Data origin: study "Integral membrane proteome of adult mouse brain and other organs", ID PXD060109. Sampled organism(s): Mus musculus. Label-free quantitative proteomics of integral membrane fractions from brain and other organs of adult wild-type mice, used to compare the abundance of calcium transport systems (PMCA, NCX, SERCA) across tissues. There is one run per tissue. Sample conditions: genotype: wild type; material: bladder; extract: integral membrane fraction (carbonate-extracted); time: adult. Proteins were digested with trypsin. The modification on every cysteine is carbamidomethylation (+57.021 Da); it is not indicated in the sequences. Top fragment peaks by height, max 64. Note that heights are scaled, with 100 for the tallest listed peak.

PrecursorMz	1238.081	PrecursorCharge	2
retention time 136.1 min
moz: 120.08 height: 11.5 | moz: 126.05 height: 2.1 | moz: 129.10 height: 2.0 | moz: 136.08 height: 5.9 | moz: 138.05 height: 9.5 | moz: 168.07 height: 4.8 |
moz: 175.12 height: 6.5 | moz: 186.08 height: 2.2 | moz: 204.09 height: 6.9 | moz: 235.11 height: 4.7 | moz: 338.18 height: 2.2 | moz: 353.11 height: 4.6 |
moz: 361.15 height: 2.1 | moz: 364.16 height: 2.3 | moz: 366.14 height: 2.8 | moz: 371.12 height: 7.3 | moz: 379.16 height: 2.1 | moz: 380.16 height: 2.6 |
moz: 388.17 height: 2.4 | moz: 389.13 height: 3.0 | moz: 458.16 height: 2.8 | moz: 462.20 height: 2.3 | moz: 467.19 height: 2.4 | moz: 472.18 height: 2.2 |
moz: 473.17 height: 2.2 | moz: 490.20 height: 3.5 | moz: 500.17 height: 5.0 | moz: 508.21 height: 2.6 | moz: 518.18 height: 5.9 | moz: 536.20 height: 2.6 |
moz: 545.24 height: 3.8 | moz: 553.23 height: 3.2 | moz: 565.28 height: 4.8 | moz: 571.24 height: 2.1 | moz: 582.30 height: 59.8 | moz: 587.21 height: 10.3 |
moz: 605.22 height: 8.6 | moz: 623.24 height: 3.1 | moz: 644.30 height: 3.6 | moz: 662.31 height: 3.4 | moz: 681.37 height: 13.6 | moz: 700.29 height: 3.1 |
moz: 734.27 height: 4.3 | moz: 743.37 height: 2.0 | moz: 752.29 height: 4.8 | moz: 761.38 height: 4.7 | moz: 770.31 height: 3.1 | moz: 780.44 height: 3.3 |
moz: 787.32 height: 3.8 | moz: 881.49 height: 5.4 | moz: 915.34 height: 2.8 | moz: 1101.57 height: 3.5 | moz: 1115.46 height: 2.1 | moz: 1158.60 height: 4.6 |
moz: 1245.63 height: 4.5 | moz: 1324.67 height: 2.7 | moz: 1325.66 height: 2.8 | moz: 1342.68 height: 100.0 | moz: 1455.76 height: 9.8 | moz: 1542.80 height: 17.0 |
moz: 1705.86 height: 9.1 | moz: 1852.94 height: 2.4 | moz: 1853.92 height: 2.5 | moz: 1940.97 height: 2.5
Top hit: EDGSFSFYSLPSGGYTVVPFYR 99%
Modified residues: none | Calculated mass: 2474.1430 Da | Matched intensity: 75% | Bonds covered: 16 of 21 | From protein: BOS complex subunit NOMO1 (Nomo1, Q6GQT9) | Neutral mass: 2474.147 Da | Stretches of unproven order: E1-S4, G14-Y15, P19-F20
Ion assignments:
ion	m/z
immonium F	120.08
immonium Y	136.08
y1	175.12
internal SF	235.11
y2	338.18
b4-H2O	371.12
internal GSFS	379.16
b4	389.13
internal PSGGY	462.20
b5-H2O	518.18
b5	536.20
internal FSFY	545.24
y4-NH3	565.28
y4	582.30
b6-H2O	605.22
b6	623.24
y5	681.37
b7-H2O	752.29
b7	770.31
y6	780.44
y7	881.49
b8-H2O	915.34
y9	1101.57
b10-H2O	1115.46
y10	1158.60
y11	1245.63
y12-H2O	1324.67
y12-NH3	1325.66
y12	1342.68
y13	1455.76
y14	1542.80
y15	1705.86
y16	1852.94